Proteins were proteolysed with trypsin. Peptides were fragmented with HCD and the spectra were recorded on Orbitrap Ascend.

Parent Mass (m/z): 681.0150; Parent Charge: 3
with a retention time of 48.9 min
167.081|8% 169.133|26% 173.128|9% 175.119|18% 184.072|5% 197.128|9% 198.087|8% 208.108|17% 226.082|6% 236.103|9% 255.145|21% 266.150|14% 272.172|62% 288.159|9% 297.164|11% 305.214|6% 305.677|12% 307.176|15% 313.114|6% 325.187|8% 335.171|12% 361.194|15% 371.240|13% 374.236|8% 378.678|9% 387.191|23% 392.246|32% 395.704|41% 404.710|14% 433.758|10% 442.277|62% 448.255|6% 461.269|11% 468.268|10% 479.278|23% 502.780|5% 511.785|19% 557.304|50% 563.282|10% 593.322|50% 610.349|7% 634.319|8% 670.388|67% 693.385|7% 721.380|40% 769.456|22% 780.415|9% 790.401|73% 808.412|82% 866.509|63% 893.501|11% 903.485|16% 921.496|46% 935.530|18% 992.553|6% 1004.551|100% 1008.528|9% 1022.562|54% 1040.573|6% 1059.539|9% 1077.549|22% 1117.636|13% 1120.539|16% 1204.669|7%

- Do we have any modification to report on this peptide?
  Yes, the peptide bears a TMTpro tag on the N-terminus and phosphorylation on S8.

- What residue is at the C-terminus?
  Arginine (R).

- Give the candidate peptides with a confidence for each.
  1) (tmtpro)-SSNQSISS(ph)PVLDAVPR (confidence 0.99)

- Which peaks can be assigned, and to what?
  int PV-CO (169.133), y1 (175.119), int PV (197.128), y2-NH3 (255.145), y2 (272.172), tag ion (305.214), y3 (371.240), b1 (392.246), y8++ (433.758), y4 (442.277), b2-H2O (461.269), y9-H3PO4++ (468.268), b2 (479.278), y10-H3PO4++ (511.785), y5 (557.304), b3 (593.322), y6 (670.388), a4 (693.385), b4 (721.380), y7 (769.456), a5 (780.415), b5-H2O (790.401), b5 (808.412), y8 (866.509), a6 (893.501), b6-H2O (903.485), b6 (921.496), y9-H3PO4 (935.530), b7 (1008.528), y10-H3PO4 (1022.562), b8-H3PO4 (1077.549), y10 (1120.539)

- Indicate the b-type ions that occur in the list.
  b1, b2, b3, b4, b5, b6 and b7.

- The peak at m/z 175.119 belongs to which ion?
  The ion observed at m/z 175.119 is y1. It represents the last residue (R), charge 1+.

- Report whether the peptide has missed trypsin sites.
  No missed sites.

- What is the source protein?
  Serine/arginine repetitive matrix protein 2 (SRRM2, Q9UQ35), residues 1397 to 1412.